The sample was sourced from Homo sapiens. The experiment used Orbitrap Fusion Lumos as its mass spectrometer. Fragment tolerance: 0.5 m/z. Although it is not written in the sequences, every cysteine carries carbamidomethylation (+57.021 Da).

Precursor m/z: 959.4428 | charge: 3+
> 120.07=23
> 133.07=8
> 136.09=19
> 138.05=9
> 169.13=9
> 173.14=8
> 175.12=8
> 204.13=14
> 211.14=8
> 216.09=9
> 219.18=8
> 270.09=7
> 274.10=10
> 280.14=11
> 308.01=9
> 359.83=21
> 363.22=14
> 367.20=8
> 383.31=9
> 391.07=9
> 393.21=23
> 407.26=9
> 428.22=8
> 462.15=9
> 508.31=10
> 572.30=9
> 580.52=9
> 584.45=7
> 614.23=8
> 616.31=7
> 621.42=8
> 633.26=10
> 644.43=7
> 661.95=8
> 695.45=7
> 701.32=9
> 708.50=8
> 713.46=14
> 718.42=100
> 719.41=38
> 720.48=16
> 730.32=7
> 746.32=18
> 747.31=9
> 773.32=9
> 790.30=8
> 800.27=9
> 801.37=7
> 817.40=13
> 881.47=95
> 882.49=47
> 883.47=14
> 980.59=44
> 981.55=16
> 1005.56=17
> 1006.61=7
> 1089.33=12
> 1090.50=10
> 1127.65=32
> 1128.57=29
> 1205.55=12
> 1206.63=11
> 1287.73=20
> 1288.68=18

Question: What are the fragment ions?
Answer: y6 = 718.42; y7 = 881.47; y7 M+1 = 882.49; y8 = 980.59; y6 M+1 = 719.41; y9 = 1127.65; imm F = 120.07; y3 = 393.21; y6(2+) = 359.83; y10 = 1287.73; imm Y = 136.09; b6 = 746.32; y10 M+1 = 1288.68; y8 M+1 = 981.55; a2 = 363.22; b7 = 817.40; y4 = 508.31; b5 = 633.26; b2 = 391.07; a1 = 216.09; b7-NH3 = 800.27; b3 = 462.15; y6-NH3 or y11(2+) = 701.32; b6 M+1 = 747.31; y1 = 175.12; y5 = 621.42; y10(2+) = 644.43; b15(2+) = 695.45; b5-NH3 = 616.31

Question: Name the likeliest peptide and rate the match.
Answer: Y(ph)FAGNLASGGAAGATSLCFVYPLDFAR
Probability correct: 99%

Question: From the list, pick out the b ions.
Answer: b2, b3, b5, b6, b7 and b15.

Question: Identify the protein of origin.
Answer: ADP/ATP translocase 1 (SLC25A4, P12235), residues 112 to 138; number of other genes with the same peptide: 2.

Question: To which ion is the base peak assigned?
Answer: It is y6 at m/z 718.42: the last 6 residues (PLDFAR), charge 1+.